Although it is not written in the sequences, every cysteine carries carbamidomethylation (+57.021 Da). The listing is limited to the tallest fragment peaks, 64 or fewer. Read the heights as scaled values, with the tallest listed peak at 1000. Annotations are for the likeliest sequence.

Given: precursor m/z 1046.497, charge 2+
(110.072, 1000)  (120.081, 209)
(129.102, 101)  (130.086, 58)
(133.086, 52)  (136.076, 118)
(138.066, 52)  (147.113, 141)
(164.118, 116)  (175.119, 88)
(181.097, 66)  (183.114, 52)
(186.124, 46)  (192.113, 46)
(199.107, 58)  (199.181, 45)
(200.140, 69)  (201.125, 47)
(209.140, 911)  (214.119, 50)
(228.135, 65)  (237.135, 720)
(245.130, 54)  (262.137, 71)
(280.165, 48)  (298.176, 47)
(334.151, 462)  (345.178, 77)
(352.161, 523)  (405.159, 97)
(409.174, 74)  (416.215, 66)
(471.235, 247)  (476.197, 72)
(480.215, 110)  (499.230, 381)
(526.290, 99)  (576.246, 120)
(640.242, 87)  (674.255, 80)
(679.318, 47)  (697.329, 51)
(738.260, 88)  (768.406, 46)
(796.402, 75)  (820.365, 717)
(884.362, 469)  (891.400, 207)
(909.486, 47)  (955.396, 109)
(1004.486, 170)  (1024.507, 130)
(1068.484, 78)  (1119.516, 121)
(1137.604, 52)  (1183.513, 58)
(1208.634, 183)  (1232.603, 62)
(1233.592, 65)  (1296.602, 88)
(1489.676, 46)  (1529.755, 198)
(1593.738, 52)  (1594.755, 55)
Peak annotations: 147.113 (y1 +K), 262.137 (y2 +D), 409.174 (y3 +M[Oxidation]), 480.215 (y4 +A), 640.242 (y5 +C), 884.362 (y7 +PF), 955.396 (y8 +A), 1068.484 (y9 +L), 1183.513 (y10 +D), 1296.602 (y11 +L), 237.135 (b2 +HV), 352.161 (b3 +D), 499.230 (b4 +F), 697.329 (b6 +PT), 796.402 (b7 +V), 909.486 (b8 +L), 1024.507 (b9 +D), 1137.604 (b10 +L), 1208.634 (b11 +A), 129.102 (y1-H2O), 130.086 (y1-NH3), 345.178 (y3-CH4SO), 416.215 (y4-CH4SO), 576.246 (y5-CH4SO), 820.365 (y7-CH4SO), 891.400 (y8-CH4SO), 1004.486 (y9-CH4SO), 1119.516 (y10-CH4SO), 1232.603 (y11-CH4SO), 334.151 (b3-H2O), 679.318 (b6-H2O), 1594.755 (b14-H2O), 209.140 (a2), 471.235 (a4), 768.406 (a7), 181.097 (internal-PT-H2O), 183.114 (internal-TV-H2O), 199.107 (internal-PT), 201.125 (internal-TV), 245.130 (internal-FP), 280.165 (internal-PTV-H2O), 298.176 (internal-PTV), 405.159 (internal-PFC), 476.197 (internal-APFC), 526.290 (internal-PTVLD), 738.260 (internal-PFCAM[Oxidation]D), 110.072 (H immonium), 120.081 (F immonium)
Candidate peptides:
1. HVDFPTVLDLAPFCAM[Oxidation]DK | almost certain
Modifications: oxidation on M16
Monoisotopic mass: 2090.9805 Da
Matched intensity: 88%
Bonds covered: 14 of 17
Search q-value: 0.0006
Residues the ladder does not order: H1-V2, P5-T6, P12-F13

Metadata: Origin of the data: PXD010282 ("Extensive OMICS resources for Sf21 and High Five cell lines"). The study covers Spodoptera frugiperda and Trichoplusia ni. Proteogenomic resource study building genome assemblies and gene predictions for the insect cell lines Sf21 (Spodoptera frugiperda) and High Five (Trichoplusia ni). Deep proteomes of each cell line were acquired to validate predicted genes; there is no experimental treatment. The sample: strain: Sf21; material: cells; extract: tryptic peptides, high pH reversed-phase prefractionated; method: MaxQuant Andromeda peak list, HCD FTMS. Peptides were generated by digestion with trypsin. Where isotope peaks gave a fragment's charge, it was converted to its singly charged m/z.